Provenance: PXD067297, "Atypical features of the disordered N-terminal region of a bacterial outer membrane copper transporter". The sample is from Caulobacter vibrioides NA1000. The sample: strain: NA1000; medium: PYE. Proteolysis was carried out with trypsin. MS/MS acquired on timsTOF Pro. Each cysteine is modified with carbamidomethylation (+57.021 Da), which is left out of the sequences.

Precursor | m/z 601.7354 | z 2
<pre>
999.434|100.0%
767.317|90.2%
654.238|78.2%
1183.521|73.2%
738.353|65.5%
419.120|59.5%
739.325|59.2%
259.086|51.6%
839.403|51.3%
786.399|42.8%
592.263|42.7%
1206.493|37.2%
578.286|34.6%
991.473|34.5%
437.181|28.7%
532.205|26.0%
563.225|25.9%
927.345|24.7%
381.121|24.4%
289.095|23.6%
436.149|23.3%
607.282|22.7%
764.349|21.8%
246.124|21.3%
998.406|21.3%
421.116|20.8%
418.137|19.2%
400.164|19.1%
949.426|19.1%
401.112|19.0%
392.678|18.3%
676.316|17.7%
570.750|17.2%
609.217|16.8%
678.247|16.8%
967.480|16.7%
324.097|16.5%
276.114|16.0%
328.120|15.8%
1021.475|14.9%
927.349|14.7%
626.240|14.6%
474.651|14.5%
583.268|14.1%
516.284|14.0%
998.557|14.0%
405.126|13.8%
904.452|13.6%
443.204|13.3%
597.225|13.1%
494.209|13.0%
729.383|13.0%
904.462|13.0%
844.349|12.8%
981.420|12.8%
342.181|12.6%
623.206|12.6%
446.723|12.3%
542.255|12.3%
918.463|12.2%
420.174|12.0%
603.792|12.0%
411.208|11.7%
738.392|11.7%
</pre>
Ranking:
1) CIYCGLCQE (98%)
Molecular formula: C48H75N13O17S3
Calculated mass: 1201.4566 Da
Precursor mass error: -0.3 ppm
Backbone bonds with an ion: 5 of 8
Source protein: NADH-quinone oxidoreductase subunit I (nuoI, Q9A6Y4)
Location: 103-111
Cleavage: one end was not made by the enzyme
Assigned peaks: 276.114 is y2, 436.149 is y3, 437.181 is b3, 597.225 is b4, 654.238 is b5, 767.317 is b6, 927.349 is b7, 418.137 is y3-H2O, 419.120 is y3-NH3, 532.205 is y4-NH3, 246.124 is a2, 626.240 is a5, 739.325 is a6, 381.121 is internal YCG